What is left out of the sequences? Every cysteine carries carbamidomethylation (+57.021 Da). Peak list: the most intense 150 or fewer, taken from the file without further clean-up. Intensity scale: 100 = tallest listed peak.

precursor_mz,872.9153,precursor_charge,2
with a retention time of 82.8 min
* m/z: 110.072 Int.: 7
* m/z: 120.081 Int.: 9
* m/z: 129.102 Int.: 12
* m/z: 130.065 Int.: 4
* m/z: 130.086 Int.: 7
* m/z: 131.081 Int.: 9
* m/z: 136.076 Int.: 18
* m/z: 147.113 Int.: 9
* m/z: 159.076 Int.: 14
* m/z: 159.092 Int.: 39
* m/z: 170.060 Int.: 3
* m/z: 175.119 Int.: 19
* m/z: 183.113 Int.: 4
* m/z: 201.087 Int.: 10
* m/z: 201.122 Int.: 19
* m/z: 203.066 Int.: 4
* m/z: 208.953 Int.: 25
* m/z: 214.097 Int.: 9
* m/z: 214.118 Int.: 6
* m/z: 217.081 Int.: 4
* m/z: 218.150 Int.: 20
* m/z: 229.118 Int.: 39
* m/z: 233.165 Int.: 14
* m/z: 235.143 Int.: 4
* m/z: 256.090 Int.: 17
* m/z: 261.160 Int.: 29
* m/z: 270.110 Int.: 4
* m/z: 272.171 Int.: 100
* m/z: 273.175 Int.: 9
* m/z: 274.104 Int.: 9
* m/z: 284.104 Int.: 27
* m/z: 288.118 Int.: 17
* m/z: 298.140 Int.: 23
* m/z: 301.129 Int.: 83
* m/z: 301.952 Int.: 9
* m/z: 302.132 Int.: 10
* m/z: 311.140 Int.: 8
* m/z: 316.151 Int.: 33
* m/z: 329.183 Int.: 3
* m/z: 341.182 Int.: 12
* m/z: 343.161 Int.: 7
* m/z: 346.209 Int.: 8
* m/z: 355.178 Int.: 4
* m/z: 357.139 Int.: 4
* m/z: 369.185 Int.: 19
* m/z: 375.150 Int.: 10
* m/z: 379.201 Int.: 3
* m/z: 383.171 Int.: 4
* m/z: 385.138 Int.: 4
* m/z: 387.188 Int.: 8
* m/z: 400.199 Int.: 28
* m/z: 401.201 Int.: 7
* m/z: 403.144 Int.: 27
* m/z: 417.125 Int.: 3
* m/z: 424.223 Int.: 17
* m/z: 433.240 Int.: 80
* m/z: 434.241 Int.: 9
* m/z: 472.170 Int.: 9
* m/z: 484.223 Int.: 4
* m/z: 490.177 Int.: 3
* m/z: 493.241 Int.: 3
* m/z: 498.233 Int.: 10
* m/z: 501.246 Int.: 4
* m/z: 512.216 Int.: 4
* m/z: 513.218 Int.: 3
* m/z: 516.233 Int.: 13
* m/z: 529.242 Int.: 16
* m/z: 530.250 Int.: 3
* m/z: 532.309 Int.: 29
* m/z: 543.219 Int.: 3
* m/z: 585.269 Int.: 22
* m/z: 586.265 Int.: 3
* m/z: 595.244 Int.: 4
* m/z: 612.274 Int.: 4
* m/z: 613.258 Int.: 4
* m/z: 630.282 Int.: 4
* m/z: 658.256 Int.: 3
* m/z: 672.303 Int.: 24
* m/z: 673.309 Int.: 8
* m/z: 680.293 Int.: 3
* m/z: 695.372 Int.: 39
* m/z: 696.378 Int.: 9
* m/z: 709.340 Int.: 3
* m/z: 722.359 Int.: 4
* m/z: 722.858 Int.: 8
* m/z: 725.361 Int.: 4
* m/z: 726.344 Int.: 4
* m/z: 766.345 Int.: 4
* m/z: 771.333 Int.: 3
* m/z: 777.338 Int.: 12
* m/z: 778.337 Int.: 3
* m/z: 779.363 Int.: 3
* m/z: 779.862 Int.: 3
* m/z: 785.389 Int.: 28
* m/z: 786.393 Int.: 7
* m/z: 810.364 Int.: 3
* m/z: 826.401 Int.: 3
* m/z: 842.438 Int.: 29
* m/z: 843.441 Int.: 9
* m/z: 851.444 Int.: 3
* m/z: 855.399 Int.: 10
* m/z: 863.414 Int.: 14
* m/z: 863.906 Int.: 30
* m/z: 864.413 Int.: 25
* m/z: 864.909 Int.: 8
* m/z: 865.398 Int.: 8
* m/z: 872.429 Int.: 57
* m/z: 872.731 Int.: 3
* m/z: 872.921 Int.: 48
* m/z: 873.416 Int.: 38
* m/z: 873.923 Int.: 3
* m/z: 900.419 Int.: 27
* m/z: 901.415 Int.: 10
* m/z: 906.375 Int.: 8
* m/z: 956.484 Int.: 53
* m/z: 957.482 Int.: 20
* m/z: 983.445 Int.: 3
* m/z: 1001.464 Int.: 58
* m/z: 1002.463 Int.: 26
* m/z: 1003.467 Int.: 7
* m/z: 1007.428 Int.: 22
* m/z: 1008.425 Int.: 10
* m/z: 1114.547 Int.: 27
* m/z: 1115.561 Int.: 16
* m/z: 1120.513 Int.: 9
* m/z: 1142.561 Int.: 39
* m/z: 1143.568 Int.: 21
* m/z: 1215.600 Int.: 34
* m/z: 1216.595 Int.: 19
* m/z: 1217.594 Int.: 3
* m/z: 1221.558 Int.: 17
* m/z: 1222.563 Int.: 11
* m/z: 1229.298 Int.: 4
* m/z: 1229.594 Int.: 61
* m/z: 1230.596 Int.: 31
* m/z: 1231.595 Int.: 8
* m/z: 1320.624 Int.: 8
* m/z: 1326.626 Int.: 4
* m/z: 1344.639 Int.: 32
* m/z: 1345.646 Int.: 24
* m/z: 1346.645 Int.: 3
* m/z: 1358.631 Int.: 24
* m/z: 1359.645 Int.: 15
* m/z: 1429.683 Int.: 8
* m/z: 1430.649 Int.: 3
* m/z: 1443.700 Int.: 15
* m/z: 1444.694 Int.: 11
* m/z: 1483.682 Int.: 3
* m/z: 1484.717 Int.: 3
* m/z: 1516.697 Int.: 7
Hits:
  IDSAESWNFYVSQAK - secure, 99%
Chemical formula: C79H113N19O26
Calculated monoisotopic mass: 1743.8104 Da
Cleavages seen: 13 of 14
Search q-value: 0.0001
Source protein: Thioredoxin-like protein CXXS1 (CXXS1, Q8LDI5)
Measured neutral mass: 1743.816 Da
Order taken from the database: I1-D2
Peak labels: 147.113 -> y1 | 218.150 -> y2 | 346.209 -> y3 | 433.240 -> y4 | 532.309 -> y5 | 695.372 -> y6 | 842.438 -> y7 | 956.484 -> y8 | 1142.561 -> y9 | 1229.594 -> y10 | 1358.631 -> y11 | 1429.683 -> y12 | 1516.697 -> y13 | 229.118 -> b2 | 316.151 -> b3 | 387.188 -> b4 | 516.233 -> b5 | 129.102 -> y1-18 | 130.086 -> y1-17 | 329.183 -> y3-17 | 298.140 -> b3-18 | 771.333 -> b7-18 | 201.122 -> a2 | 863.906 -> p-18(2+) | 270.110 -> internal SAE-18 | 274.104 -> internal DSA | 288.118 -> internal SAE | 375.150 -> internal SAES | 403.144 -> internal DSAE | 120.081 -> immonium F | 136.076 -> immonium Y | 159.092 -> immonium W | 434.241 -> y4 iso1 | 696.378 -> y6 iso1 | 843.441 -> y7 iso1 | 864.413 -> p-18(2+) iso1 | 864.909 -> p-18(2+) iso2 | 957.482 -> y8 iso1 | 1143.568 -> y9 iso1 | 1230.596 -> y10 iso1 | 1231.595 -> y10 iso2 | 1359.645 -> y11 iso1
Further peaks fit a co-eluting peptide: WNVETLTDLSSEGHR (2+), giving 175.119 -> y1 | 301.129 -> b2 | 400.199 -> b3 | 529.242 -> b4 | 672.303 -> y6 | 785.389 -> y7 | 900.419 -> y8 | 1001.464 -> y9 | 1114.547 -> y10 | 1215.600 -> y11 | 1344.639 -> y12 | 1443.700 -> y13

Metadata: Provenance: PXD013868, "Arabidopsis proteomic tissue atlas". The specimen is from Arabidopsis thaliana. Sample conditions: strain: Columbia-0; genotype: wild type. The digestion used trypsin. Fragmentation by HCD; spectra measured on Q Exactive HF.